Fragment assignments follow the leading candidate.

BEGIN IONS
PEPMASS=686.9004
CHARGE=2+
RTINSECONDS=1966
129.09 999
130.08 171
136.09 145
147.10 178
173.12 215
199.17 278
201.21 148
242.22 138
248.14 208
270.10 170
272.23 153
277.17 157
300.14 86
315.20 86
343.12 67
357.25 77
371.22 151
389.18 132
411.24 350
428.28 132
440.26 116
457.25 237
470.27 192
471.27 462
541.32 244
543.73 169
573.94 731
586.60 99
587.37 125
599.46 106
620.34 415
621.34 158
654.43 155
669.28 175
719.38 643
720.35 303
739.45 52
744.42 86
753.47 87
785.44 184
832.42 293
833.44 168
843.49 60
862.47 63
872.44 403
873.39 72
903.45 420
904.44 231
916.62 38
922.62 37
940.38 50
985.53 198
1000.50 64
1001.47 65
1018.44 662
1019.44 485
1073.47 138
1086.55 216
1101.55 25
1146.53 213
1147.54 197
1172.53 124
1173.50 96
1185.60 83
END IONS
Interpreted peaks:
y(10)++: 573.94
y(9)+: 1018.44
y(6)+: 719.38
y(9)+ isotope: 1019.44
y(8)+: 903.45
y(5)+: 620.34
y(6)+ isotope: 720.35
y(7)+: 832.42
a(2)+: 199.17
b(5)+: 541.32
y(4)+: 457.25
y(8)+ isotope: 904.44
y(10)+: 1146.53
b(4)+: 470.27
y(7)+ isotope: 833.44
y(5)+ isotope: 621.34
b(6)+: 654.43
y(2)+: 272.23
immonium Y: 136.09
y(4)-NH3+: 440.26
b(7)+: 753.47
y(9)-NH3+: 1001.47
y(9)-H2O+: 1000.50
b(8)+: 916.62
b(10)+: 1101.55
Candidate peptides:
1. LLKDAIVYGQPR [99%]
Elemental formula: C63H105N17O17
Theoretical neutral mass: 1371.7874 Da
Precursor error: -0.9 ppm
Share of listed intensity explained: 49%
Cleavages seen: 8 of 11
Source protein: Serine palmitoyltransferase 2 (SPTLC2, O15270)
Location: 291-302

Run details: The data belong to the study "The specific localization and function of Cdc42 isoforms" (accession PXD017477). Source species: Homo sapiens. Conditions of this sample: strain: HEK; material: cell lysate; extract: GFP-Trap immunoprecipitation, on-bead trypsin/LysC digest; time: 2 days after transfection. Protein digestion was performed with trypsin. The fragmentation method was HCD, and the measurements were made on Orbitrap Fusion. Fragment masses are of low resolution, good to about 0.5 m/z.